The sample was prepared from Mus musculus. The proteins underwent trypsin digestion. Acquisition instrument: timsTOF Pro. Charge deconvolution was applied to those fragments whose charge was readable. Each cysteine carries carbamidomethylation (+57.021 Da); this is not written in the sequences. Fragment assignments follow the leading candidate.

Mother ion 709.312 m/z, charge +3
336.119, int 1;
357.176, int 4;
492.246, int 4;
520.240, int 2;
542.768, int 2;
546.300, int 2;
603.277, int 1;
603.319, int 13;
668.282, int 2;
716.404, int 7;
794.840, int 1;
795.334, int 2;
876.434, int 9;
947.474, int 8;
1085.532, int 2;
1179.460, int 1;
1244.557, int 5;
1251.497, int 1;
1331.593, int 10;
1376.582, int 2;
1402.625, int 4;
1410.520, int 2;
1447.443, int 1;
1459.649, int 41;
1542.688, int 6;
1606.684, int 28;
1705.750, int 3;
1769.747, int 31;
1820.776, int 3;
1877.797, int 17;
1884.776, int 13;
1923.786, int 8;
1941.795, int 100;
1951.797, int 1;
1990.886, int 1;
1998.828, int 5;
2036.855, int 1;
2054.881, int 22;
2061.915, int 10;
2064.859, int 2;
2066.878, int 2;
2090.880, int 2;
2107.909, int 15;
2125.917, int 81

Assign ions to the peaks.
546.300 [y5+], 603.319 [y6+], 716.404 [y7+], 876.434 [y8+], 947.474 [y9+], 542.768 [y10++], 1244.557 [y11+], 1331.593 [y12+], 1402.625 [y13+], 1459.649 [y14+], 1606.684 [y15+], 1769.747 [y16+], 1884.776 [y17+], 1941.795 [y18+], 2054.881 [y19+], 357.176 [b4+], 520.240 [b5+], 795.334 [b8+], 1179.460 [b11+], 1410.520 [b13+], 1951.797 [b19+], 1542.688 [y15-CH4SO+], 794.840 [y15-H2O++], 1705.750 [y16-CH4SO+], 1820.776 [y17-CH4SO+], 1877.797 [y18-CH4SO+], 1923.786 [y18-H2O+], 1990.886 [y19-CH4SO+], 2036.855 [y19-H2O+], 603.277 [b6-CH4SO+], 492.246 [a5+], 2125.917 [p+], 336.119 [int. GDY]

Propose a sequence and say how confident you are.
ALGDYM[Oxidation]GASCHACIGGTNVR, probability 99%